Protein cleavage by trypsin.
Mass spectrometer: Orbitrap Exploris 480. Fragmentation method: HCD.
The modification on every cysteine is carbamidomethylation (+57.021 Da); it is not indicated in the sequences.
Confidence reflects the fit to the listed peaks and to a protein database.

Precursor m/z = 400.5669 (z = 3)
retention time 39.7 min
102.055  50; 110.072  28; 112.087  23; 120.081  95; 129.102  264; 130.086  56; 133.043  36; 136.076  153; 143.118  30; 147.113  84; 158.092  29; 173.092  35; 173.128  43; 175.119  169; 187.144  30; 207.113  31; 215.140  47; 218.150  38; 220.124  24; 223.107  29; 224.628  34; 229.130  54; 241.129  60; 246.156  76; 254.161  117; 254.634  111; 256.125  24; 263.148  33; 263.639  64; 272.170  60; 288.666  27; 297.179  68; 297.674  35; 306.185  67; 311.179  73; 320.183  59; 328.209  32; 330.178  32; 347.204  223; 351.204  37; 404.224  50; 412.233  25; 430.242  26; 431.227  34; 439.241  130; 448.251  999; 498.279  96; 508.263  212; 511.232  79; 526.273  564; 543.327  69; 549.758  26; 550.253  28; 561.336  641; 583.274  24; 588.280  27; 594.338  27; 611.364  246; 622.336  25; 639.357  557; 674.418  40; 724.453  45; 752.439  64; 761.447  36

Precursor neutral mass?
(m/z − 1.00728) × 3 = 1198.679 Da.

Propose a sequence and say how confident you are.
RPGQSLITTAR
Estimated confidence: good
Alternatives: RPGQSILTTAR [speculative]

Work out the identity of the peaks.
imm(R-NH3) (112.087) | y1-NH3 (158.092) | TA internal (173.092) | y1 (175.119) | IT-CO internal (187.144) | IT internal (215.140) | b4++ (220.124) | y4++ (224.628) | y2-NH3 (229.130) | y2 (246.156) | b2 (254.161) | b5-H2O++ (254.634) | b5++ (263.639) | b3 (311.179) | b6++ (320.183) | y3-NH3 (330.178) | y3 (347.204) | y4-H2O (430.242) | y4-NH3 (431.227) | b4 (439.241) | y4 (448.251) | a5 (498.279) | b5-H2O (508.263) | b5 (526.273) | y5-H2O (543.327) | y5 (561.336) | a6 (611.364) | b6-NH3 (622.336) | b6 (639.357) | y6 (674.418) | b7 (752.439) | y7 (761.447)

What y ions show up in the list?
y1, y2, y3, y4, y5, y6 and y7.